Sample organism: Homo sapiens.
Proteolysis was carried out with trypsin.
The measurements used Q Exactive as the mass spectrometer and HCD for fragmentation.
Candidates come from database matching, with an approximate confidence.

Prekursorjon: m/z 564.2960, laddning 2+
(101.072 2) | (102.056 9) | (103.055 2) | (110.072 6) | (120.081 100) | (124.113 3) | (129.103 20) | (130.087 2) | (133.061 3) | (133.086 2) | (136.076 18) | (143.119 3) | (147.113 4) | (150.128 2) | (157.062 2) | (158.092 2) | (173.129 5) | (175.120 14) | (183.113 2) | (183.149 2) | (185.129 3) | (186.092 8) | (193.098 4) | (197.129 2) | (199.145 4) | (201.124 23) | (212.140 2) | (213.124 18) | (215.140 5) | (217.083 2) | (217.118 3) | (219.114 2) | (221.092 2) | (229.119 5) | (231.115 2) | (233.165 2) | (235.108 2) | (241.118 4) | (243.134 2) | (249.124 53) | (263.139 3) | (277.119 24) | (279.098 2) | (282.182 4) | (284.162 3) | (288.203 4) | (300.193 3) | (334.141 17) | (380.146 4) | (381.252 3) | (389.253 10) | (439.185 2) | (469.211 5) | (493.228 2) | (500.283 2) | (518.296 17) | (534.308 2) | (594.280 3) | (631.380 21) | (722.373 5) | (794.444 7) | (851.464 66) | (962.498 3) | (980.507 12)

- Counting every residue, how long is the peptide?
  The peptide has 9 residues.

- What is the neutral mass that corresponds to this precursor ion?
  Subtract 1.00728 from the m/z and multiply the result by 2: 1126.577 Da.

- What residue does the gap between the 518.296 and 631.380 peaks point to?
  Spacing 113.084 -> leucine or isoleucine (L/I), residue mass 113.084.

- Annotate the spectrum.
  m/z 175.120: y1
m/z 288.203: y2
m/z 389.253: y3
m/z 518.296: y4
m/z 631.380: y5
m/z 794.444: y6
m/z 851.464: y7
m/z 980.507: y8
m/z 277.119: b2
m/z 334.141: b3
m/z 158.092: y1-17
m/z 500.283: y4-18
m/z 962.498: y8-18
m/z 249.124: a2
m/z 193.098: GY-28 internal
m/z 197.129: TL-18 internal
m/z 215.140: TL internal
m/z 221.092: GY internal
m/z 243.134: IE internal
m/z 102.056: immonium E
m/z 120.081: immonium F
m/z 136.076: immonium Y

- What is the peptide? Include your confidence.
  FEGYIETLR
Certainty: 99%

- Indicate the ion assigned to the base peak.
  m/z 120.081 is immonium F: the immonium ion of phenylalanine.

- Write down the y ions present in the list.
  y1, y2, y3, y4, y5, y6, y7 and y8.